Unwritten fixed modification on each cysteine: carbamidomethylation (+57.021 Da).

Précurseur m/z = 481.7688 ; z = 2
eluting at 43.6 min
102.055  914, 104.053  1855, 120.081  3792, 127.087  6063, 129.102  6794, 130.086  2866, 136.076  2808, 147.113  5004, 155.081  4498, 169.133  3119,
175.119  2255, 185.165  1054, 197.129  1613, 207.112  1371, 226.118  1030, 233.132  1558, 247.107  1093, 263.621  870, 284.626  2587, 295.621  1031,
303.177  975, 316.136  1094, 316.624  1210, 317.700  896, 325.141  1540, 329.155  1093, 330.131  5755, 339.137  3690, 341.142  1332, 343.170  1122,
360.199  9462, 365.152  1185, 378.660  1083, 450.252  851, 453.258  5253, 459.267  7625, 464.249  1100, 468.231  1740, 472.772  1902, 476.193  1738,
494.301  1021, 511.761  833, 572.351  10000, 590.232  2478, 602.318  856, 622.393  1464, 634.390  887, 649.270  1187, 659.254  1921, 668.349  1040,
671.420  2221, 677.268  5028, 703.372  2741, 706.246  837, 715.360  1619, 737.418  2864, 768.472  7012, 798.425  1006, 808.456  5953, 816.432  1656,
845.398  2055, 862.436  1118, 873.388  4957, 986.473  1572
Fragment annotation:
* 147.113 = y_1 +K
* 494.301 = y_4 +FSL
* 622.393 = y_5 +K
* 737.418 = y_6 +D
* 808.456 = y_7 +A
* 453.258 = y_8²⁺ +P
* 155.081 = b_2 +GP
* 226.118 = b_3 +A
* 341.142 = b_4 +D
* 816.432 = b_8
* 129.102 = y_1-H2O
* 130.086 = y_1-NH3
* 343.170 = b_7-H2O²⁺
* 798.425 = b_8-H2O
* 127.087 = a_2
* 120.081 = Imm-F
Candidate sequences:
1) GPADKFSLK, probability 99%
Molecular formula: C44H71N11O13
Calculated monoisotopic mass: 961.5233 Da
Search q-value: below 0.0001
Species: Bacteroides intestinalis
Neutral mass: 961.523 Da
Residues the ladder does not order: F6-L8
Another precursor seems to contribute: RGDM(ox)NSPVLVGGAR/3 at m/z 482.25, with y_1 175.119, y_3 303.177, b_3 329.155, y_4 360.199, y_5 459.267, b_4 476.193, y_6 572.351, b_5 590.232, y_7 671.420, b_6 677.268, y_8 768.472, b_8 873.388, b_9 986.473

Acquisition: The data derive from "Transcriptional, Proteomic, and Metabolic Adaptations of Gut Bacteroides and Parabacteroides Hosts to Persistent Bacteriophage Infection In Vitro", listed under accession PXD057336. Enzyme used for proteolysis: trypsin. Fragmentation was carried out by HCD, with Orbitrap Exploris 480 as the instrument.